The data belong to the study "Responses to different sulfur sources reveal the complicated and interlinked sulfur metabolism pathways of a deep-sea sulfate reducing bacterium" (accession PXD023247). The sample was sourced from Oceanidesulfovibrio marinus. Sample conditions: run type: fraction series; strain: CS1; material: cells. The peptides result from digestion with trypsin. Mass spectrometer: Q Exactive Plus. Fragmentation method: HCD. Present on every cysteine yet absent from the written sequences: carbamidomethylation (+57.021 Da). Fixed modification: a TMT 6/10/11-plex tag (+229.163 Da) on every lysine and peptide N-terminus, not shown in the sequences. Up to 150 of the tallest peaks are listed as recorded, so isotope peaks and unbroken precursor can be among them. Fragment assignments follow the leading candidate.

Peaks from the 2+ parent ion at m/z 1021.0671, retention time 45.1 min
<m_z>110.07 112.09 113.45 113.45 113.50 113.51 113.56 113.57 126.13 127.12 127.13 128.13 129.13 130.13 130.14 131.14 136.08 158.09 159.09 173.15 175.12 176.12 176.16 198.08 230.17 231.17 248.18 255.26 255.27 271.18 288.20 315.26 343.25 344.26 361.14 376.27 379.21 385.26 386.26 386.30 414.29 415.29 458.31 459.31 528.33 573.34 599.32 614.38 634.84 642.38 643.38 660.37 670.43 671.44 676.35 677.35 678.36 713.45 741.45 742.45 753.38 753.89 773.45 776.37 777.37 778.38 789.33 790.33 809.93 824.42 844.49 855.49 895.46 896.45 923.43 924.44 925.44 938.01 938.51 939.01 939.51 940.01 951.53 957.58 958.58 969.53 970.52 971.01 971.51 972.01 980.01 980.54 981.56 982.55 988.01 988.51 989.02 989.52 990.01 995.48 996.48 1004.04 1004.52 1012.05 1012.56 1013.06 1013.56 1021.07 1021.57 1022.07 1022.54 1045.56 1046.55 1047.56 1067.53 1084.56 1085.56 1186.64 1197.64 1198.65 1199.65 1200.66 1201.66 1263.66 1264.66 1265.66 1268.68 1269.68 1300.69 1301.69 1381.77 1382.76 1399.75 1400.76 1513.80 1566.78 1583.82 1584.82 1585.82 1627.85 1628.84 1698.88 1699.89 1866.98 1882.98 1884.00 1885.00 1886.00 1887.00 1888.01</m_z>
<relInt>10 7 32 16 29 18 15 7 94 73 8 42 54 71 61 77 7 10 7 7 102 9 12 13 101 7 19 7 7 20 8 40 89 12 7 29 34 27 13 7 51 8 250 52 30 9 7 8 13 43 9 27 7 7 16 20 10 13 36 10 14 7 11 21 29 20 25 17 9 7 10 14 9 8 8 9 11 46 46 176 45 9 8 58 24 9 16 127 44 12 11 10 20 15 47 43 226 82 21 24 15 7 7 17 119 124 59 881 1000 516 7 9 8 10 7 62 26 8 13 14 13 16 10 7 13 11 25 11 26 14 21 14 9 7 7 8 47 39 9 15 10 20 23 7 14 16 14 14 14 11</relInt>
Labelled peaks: y1 +R (175.12); y2 +L (288.20); y4 +GI (458.31); y5 +D (573.34); y6 +S (660.37); y7 +I (773.45); y8 +A (844.49); y9 +L (957.58); y11 +ND (1186.64); y12 +N (1300.69); y13 +V (1399.75); y14 +N (1513.80); y15 +N (1627.85); y16 +A (1698.88); b1 +L (343.25); b2 +A (414.29); b3 +N (528.33); b4 +N (642.38); b5 +V (741.45); b6 +N (855.49); b7 +N (969.53); b8 +D (1084.56); b9 +L (1197.64); b10 +A (1268.68); b11 +I (1381.77); b13 +SD (1583.82); y1-NH3 (158.09); y2-NH3 (271.18); b7-H2O (951.53); b8-NH3 (1067.53); b13-NH3 (1566.78); a1 (315.26); a2 (386.30); a4 (614.38); a5 (713.45); prec-NH3^2+ (1012.56); prec^2+ (1021.07); Imm-R-NH3 (112.09); cleaved tag (230.17); reporter ion (126.13); reporter ion (127.12); reporter ion (127.13); reporter ion (128.13); reporter ion (129.13); reporter ion (130.13); reporter ion (130.14); reporter ion (131.14); y1 iso1 (176.12); cleaved tag iso1 (231.17); b1 iso1 (344.26); b2 iso1 (415.29); y4 iso1 (459.31); b4 iso1 (643.38); b5 iso1 (742.45); y9 iso1 (958.58); prec-NH3^2+ iso1 (1013.06); prec-NH3^2+ iso2 (1013.56); prec^2+ iso1 (1021.57); prec^2+ iso2 (1022.07); b8 iso1 (1085.56); b9 iso1 (1198.65); b9 iso2 (1199.65); b9 iso3 (1200.66); b10 iso1 (1269.68); y12 iso1 (1301.69); b11 iso1 (1382.76); y13 iso1 (1400.76); b13 iso1 (1584.82); b13 iso2 (1585.82); y15 iso1 (1628.84); y16 iso1 (1699.89)
Top hit: LANNVNNDLAISDGILR
Reliability: 0.99
Modifications: only the fixed ones
Formula: C84[13C]4H150N25[15N]O29
Monoisotopic mass: 2040.1167 Da
Precursor mass error: +1.5 ppm
Explained intensity: 72%
Bonds covered: 15 of 16
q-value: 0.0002
Organism: Oceanidesulfovibrio marinus
Measured neutral mass: 2040.120 Da